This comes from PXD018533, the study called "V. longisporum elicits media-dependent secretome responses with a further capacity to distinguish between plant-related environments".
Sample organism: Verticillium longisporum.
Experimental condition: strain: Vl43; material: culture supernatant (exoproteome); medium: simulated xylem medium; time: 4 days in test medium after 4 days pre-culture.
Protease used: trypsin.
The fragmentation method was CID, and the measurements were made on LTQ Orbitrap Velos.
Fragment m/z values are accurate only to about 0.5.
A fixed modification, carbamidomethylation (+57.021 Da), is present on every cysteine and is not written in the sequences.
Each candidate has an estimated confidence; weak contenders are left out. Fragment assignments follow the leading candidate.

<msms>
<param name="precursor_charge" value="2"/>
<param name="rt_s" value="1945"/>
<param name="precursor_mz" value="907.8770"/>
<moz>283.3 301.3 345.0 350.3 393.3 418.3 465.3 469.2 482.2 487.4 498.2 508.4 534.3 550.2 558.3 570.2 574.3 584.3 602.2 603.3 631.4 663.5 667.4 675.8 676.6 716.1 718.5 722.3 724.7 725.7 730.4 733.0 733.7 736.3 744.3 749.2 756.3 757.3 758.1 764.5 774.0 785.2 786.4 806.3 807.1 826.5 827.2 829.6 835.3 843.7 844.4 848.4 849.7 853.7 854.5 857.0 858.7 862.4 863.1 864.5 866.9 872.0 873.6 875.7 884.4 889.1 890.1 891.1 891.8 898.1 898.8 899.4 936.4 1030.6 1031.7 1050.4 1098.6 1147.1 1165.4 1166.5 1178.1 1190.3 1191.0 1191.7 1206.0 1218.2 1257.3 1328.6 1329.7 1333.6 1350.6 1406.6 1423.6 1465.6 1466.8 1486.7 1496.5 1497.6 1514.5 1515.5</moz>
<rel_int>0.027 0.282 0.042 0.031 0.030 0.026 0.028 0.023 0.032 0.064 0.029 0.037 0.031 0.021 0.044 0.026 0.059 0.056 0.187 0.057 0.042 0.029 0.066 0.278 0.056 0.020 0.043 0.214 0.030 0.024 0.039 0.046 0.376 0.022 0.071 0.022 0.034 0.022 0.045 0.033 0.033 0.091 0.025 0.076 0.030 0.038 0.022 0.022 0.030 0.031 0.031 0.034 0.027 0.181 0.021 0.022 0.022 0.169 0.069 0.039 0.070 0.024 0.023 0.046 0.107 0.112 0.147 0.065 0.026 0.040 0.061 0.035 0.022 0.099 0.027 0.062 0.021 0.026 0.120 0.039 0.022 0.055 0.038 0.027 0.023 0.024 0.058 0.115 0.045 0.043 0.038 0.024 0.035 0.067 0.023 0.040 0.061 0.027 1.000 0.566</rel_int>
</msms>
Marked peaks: 301.3 [y3 +PGK], 487.4 [y4 +W], 718.5 [y6 +CA], 1030.6 [y9 +KPS], 1350.6 [y11 +CC], 675.8 [y11 2+], 1465.6 [y12 +D], 733.7 [y12 2+], 350.3 [b2 +YW], 465.3 [b3 +D], 785.2 [b5 +CC], 1328.6 [b10], 1514.5 [b11 +W], 283.3 [y3-H2O], 884.4 [y8-H2O], 1333.6 [y11-NH3], 1486.7 [a11], 786.4 [b5 iso1], 1031.7 [y9 iso1], 1329.7 [b10 iso1], 1515.5 [b11 iso1]
Likeliest peptide: YWDCCKPSCAWPGK
Probability correct: 99%
Precursor error: +1.1 ppm
Bond coverage: 6 of 13